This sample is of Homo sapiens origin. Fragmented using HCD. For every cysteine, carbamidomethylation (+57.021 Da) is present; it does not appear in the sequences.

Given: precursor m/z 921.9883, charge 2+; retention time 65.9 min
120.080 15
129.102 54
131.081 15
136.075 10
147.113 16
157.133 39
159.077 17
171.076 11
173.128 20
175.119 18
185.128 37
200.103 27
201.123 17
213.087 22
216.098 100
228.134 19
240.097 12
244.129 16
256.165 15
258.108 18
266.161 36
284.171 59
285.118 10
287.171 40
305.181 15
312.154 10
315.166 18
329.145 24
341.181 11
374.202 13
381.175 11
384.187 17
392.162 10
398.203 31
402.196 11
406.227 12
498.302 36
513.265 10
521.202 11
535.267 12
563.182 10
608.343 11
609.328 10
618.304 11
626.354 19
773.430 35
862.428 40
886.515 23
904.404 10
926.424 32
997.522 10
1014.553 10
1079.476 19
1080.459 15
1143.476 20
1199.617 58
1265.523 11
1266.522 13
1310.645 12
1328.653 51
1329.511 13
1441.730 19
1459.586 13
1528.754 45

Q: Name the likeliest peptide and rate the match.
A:
1. SAGVSLEGQQLFQTIHK, high, 99%

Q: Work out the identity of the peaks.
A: 120.080 -> imm. F, 129.102 -> y1-H2O, 131.081 -> a2, 147.113 -> y1, 159.077 -> b2, 216.098 -> b3, 228.134 -> internal AGV, 244.129 -> internal GVS, 266.161 -> y2-H2O, 284.171 -> y2, 287.171 -> a4, 315.166 -> b4, 374.202 -> a5, 384.187 -> b5-H2O, 402.196 -> b5, 498.302 -> y4, 609.328 -> y5-NH3, 773.430 -> y6, 886.515 -> y7, 1328.653 -> b13-NH3

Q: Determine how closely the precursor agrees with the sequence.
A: The mass error is -0.8 ppm, as the calculated m/z is 921.9891.

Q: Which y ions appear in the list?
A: y1, y2, y4, y6 and y7.

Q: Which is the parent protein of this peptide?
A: Protein LSM12 (LSM12, Q3MHD2), residues 106 to 122.